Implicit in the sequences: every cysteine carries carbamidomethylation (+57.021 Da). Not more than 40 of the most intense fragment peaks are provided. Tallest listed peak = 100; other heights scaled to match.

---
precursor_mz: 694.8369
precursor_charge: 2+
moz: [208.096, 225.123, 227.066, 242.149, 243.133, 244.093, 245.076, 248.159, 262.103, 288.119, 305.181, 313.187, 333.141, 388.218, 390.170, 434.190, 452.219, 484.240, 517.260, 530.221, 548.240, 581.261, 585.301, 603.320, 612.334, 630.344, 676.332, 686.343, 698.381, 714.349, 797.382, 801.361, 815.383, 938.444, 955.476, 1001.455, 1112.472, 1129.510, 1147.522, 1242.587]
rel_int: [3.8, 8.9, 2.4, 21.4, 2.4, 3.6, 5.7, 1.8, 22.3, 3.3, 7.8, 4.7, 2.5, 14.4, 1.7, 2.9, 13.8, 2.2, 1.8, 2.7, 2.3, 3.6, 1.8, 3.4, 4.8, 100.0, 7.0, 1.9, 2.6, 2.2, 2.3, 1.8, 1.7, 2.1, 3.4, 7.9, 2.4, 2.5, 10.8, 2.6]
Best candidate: LQAEKQQETADQ
Posterior probability: 0.99
Close rivals: -
Formula: C56H93N17O24
Precursor error: +0.9 ppm
Bond coverage: 7 of 11
Protein match: NAD(P)H-quinone oxidoreductase subunit I (ndhI, Q8KX59)
Peak identities: 262.103: y_2+; 242.149: b_2+; 1147.522: y_10+; 225.123: b_2-NH3+; 245.076: y_2-NH3+; 313.187: b_3+; 244.093: y_2-H2O+; 955.476: b_8+; 288.119: internal-TAD; 434.190: y_4+; 1242.587: b_11+; 698.381: b_6+; 333.141: y_3+; 1129.510: y_10-H2O+; 938.444: b_8-NH3+

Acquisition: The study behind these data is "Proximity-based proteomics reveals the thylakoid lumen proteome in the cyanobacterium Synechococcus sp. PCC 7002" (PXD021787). Species in the dataset: Synechococcus sp. and Picosynechococcus sp. PCC 7002. Conditions of this sample: strain: PCC 7002; material: cells; medium: A+ medium, 37 °C, continuous light; treatment: biotin-phenol 2.5 mM 30 min then H2O2 10 mM 1 min (APEX2 labelling); extract: streptavidin enrichment of biotinylated proteins, on-bead trypsin digest. Cleavage enzyme: trypsin. Instrument: Q Exactive HF-X. Fragment peaks have been charge-reduced to 1+ wherever their charge could be determined.